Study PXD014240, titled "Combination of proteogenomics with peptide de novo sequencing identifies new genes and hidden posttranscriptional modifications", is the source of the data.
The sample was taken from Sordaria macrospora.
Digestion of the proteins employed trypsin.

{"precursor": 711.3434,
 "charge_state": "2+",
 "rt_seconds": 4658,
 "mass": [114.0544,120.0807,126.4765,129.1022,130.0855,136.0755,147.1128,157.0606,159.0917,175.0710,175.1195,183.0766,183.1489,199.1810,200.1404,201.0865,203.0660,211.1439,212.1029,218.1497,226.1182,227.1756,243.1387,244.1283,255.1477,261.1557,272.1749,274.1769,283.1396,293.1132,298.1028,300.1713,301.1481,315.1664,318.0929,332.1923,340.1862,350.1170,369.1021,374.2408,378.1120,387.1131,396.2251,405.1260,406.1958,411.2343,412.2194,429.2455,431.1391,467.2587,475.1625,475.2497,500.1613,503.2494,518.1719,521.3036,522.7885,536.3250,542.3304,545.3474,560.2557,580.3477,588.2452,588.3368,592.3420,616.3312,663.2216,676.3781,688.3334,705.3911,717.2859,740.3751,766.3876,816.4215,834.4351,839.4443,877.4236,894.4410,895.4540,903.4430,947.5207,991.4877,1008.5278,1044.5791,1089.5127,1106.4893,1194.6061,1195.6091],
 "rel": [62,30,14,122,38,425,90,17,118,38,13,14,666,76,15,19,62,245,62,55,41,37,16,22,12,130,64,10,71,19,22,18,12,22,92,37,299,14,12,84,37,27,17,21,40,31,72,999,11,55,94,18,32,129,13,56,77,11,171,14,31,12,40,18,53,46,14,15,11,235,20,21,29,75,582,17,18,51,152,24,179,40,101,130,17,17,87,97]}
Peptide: C(pyrocam)AYPIEYIPNAK - 70%
Fragment ions: y1 +K (147.1128), y2 +A (218.1497), y3 +N (332.1923), y4 +P (429.2455), y5 +I (542.3304), y6 +Y (705.3911), y7 +E (834.4351), y8 +I (947.5207), y9 +P (1044.5791), y9++ (522.7885), b3 +C(pyrocam)AY (378.1120), b4 +P (475.1625), b5 +I (588.2452), b6 +E (717.2859), y1-H2O (129.1022), y1-NH3 (130.0855), y2-H2O (200.1404), y3-NH3 (315.1664), y4-H2O (411.2343), y4-NH3 (412.2194), y7-H2O (816.4215), a3 (350.1170), a5 (560.2557), internal-PI-CO (183.1489), internal-PI (211.1439), internal-PN (212.1029), internal-PNA (283.1396), internal-EY (293.1132), internal-PIE (340.1862), internal-IPNA (396.2251), internal-IEY (406.1958), internal-YPIE (503.2494), internal-PIEYI (616.3312), immonium Y (136.0755)